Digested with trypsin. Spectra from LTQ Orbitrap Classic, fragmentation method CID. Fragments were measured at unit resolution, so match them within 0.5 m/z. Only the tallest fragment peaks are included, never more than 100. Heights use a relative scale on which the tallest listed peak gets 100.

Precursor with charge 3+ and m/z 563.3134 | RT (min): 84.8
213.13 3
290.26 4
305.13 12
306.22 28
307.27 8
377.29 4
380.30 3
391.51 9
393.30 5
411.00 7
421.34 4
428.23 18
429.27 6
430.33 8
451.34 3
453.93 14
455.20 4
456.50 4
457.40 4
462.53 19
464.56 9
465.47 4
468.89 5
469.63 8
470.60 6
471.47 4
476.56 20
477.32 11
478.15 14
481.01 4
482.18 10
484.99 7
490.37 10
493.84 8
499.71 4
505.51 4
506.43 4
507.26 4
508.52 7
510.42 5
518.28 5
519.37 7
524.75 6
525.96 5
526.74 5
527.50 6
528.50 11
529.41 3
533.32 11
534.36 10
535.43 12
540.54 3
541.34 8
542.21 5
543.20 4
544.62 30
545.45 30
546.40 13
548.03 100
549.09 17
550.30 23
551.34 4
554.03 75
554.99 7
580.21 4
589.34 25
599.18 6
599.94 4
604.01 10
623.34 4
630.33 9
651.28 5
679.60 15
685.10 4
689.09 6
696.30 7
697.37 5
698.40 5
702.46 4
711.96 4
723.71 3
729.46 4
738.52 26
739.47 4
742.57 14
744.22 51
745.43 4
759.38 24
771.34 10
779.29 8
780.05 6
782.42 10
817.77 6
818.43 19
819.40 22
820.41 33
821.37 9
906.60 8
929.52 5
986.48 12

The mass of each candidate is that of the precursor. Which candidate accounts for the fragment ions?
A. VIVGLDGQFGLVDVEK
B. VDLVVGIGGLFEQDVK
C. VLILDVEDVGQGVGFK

A
Matched b and y ions stand at 17 for A, 2 for B and 8 for C.

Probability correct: 0.99
Fragment assignments: 738.52 y14^2+ | 589.34 y5 | 759.38 y7 | 550.30 b11^2+ | 453.93 y8^2+ | 986.48 b10 | 782.42 b8 | 482.18 b5 | 604.01 y11^2+ | 771.34 b15^2+ | 490.37 y4 | 541.34 b11-18^2+ | 493.84 b10^2+ | 906.60 y8 | 929.52 b9 | 702.46 y6 | 213.13 b2